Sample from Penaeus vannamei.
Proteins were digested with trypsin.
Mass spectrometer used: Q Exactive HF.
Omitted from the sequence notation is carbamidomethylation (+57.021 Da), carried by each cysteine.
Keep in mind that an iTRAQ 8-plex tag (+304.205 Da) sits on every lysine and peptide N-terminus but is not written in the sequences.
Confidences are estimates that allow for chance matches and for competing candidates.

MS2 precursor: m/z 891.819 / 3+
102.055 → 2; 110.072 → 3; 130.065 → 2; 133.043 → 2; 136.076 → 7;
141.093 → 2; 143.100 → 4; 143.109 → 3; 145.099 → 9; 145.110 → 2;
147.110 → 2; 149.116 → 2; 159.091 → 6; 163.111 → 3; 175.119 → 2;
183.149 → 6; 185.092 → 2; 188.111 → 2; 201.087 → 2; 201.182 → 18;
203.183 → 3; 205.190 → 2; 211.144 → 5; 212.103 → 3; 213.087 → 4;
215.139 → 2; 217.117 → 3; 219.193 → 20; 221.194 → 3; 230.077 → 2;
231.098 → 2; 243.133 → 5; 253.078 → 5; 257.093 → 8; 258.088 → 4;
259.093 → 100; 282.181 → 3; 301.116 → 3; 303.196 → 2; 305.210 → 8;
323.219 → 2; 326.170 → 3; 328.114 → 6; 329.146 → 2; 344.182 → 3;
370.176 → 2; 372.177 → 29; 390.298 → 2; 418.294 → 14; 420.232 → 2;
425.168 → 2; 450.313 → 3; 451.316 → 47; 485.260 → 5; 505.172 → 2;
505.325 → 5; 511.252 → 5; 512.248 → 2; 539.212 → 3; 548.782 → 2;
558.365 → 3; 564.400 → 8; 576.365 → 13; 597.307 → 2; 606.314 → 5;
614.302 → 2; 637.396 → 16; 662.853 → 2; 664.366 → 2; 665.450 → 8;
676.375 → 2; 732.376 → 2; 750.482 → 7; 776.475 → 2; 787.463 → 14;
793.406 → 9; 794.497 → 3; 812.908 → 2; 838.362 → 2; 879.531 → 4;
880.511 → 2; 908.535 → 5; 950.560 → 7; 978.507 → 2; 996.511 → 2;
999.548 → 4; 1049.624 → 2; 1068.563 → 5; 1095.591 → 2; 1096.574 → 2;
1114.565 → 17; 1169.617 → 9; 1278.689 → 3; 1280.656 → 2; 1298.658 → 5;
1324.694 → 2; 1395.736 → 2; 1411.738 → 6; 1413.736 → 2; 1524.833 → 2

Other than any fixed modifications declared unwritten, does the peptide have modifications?
Negative.

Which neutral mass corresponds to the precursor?
Neutral mass = 3 × (m/z − 1.00728) = 2672.435 Da.

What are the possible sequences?
LSAPNPDDPLANDVAELWK (confident)

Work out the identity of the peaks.
451.316 is y_1 +K; 637.396 is y_2 +W; 750.482 is y_3 +L; 879.531 is y_4 +E; 950.560 is y_5 +A; 1049.624 is y_6 +V; 1278.689 is y_8 +ND; 418.294 is b_1 +L; 505.325 is b_2 +S; 576.365 is b_3 +A; 787.463 is b_5 +PN; 999.548 is b_7 +PD; 1114.565 is b_8 +D; 1324.694 is b_10 +PL; 1395.736 is b_11 +A; 558.365 is b_3-H2O; 1096.574 is b_8-H2O; 390.298 is a_1; 282.181 is internal PLA; 301.116 is internal AND; 326.170 is internal DPL; 328.114 is internal PDD; 329.146 is internal NDV; 425.168 is internal PDDP; 511.252 is internal PLAND; 539.212 is internal PNPDD; 102.055 is immonium E; 159.091 is immonium W; 305.210 is intact tag

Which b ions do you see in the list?
b1, b2, b3, b5, b7, b8, b10 and b11.

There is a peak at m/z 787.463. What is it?
The signal at m/z 787.463 corresponds to b_5, namely the first 5 residues (LSAPN), charge 1+.

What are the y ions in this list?
y1, y2, y3, y4, y5, y6 and y8.